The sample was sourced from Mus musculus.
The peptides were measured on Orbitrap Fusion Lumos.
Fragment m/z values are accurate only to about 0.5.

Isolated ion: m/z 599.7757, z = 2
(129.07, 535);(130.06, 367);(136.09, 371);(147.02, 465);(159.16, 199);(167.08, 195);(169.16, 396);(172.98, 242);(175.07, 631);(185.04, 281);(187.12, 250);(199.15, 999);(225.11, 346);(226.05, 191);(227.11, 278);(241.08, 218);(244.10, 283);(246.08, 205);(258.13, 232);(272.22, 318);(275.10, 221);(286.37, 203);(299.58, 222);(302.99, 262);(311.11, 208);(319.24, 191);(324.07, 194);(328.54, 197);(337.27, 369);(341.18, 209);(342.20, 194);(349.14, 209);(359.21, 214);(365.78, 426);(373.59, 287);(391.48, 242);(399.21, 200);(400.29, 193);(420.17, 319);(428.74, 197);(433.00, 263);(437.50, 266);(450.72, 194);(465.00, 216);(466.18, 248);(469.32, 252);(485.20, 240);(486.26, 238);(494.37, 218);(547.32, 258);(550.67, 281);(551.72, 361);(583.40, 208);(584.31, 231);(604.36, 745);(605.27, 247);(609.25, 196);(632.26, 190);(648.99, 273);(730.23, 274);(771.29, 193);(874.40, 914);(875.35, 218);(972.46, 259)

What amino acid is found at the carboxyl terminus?
The residue is arginine (R).

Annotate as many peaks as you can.
175.07 = y(1), 246.08 = y(2), 420.17 = y(4), 604.36 = y(6), 771.29 = y(7), 972.46 = y(10), 227.11 = b(2), 337.27 = y(7)-98^2, 730.23 = y(8)-98, 365.78 = y(8)-98^2, 874.40 = y(10)-98, 199.15 = a(2), 605.27 = y(6) 13C, 875.35 = y(10)-98 13C

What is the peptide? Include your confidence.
{"LLGSGS[Phospho]PSSSAR": "very strong"}